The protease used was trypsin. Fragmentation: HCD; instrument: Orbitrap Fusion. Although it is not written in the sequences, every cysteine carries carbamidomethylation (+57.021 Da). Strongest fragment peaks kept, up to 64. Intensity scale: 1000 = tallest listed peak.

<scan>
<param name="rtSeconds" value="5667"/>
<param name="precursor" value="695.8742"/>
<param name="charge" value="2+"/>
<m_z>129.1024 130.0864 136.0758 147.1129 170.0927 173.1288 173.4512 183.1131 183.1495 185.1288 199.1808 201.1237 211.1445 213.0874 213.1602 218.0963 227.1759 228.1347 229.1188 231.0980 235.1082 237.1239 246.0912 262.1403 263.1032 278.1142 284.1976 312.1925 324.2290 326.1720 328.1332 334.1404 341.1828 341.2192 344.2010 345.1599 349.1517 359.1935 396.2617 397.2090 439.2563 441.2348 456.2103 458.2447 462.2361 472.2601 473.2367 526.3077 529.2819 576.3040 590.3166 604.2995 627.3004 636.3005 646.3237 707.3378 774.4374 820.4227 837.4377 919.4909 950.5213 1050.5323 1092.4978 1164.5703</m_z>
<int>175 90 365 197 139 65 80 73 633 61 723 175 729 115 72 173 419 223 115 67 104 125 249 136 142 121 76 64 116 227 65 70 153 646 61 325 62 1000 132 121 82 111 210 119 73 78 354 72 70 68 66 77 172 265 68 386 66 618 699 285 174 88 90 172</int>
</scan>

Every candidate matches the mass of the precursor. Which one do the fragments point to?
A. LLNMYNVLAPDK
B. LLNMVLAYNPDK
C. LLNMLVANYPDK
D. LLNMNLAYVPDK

LLNMVLAYNPDK, listed as B. Tally of matched b and y ions: 9 for A, 13 for B, 11 for C and 9 for D.

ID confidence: confident
Assignments: 147.1129 = y1, 262.1403 = y2, 359.1935 = y3, 473.2367 = y4, 636.3005 = y5, 707.3378 = y6, 820.4227 = y7, 919.4909 = y8, 1050.5323 = y9, 1164.5703 = y10, 227.1759 = b2, 341.2192 = b3, 472.2601 = b4, 129.1024 = y1-H2O, 130.0864 = y1-NH3, 341.1828 = y3-H2O, 456.2103 = y4-NH3, 199.1808 = a2, 185.1288 = int(LA), 213.0874 = int(PD), 213.1602 = int(VL), 218.0963 = int(NM-CO), 228.1347 = int(LN), 235.1082 = int(AY), 246.0912 = int(NM), 278.1142 = int(YN), 284.1976 = int(VLA), 344.2010 = int(MVL), 345.1599 = int(NMV), 349.1517 = int(AYN), 458.2447 = int(LNMV), 462.2361 = int(LAYN), 136.0758 = imm(Y)
Likely co-fragmented peptide: IDPIIPITEYSK [z=2] - 229.1188 = b2, 326.1720 = b3, 397.2090 = y3, 439.2563 = b4, 627.3004 = y5, 837.4377 = y7, 950.5213 = y8